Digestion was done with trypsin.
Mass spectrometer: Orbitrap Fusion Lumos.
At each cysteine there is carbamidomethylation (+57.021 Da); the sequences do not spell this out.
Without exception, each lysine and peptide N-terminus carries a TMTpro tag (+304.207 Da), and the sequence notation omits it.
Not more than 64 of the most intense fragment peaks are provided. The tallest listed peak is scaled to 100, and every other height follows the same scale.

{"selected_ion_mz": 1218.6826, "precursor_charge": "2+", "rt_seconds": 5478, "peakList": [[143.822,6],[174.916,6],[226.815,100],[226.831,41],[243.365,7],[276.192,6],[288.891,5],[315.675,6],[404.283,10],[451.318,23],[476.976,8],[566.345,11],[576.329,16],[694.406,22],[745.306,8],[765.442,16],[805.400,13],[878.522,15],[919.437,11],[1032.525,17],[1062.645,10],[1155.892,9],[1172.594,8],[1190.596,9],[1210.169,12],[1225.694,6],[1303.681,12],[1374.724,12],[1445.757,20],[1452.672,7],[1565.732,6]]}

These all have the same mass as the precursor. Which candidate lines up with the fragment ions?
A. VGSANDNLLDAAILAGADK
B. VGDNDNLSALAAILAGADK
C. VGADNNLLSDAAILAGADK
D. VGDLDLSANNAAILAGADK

B, peptide VGDNDNLSALAAILAGADK. Count the b and y ions that match: 10 for A, 15 for B, 10 for C and 11 for D.

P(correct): 99%
Peak annotations:
| m/z | ion |
|---|---|
| 451.318 | y(1) +K |
| 566.345 | y(2) +D |
| 694.406 | y(4) +GA |
| 765.442 | y(5) +A |
| 878.522 | y(6) +L |
| 1062.645 | y(8) +AI |
| 404.283 | b(1) +V |
| 576.329 | b(3) +GD |
| 805.400 | b(5) +ND |
| 919.437 | b(6) +N |
| 1032.525 | b(7) +L |
| 1190.596 | b(9) +SA |
| 1303.681 | b(10) +L |
| 1374.724 | b(11) +A |
| 1445.757 | b(12) +A |
| 1172.594 | b(9)-H2O |
| 1210.169 | p-NH3 2+ |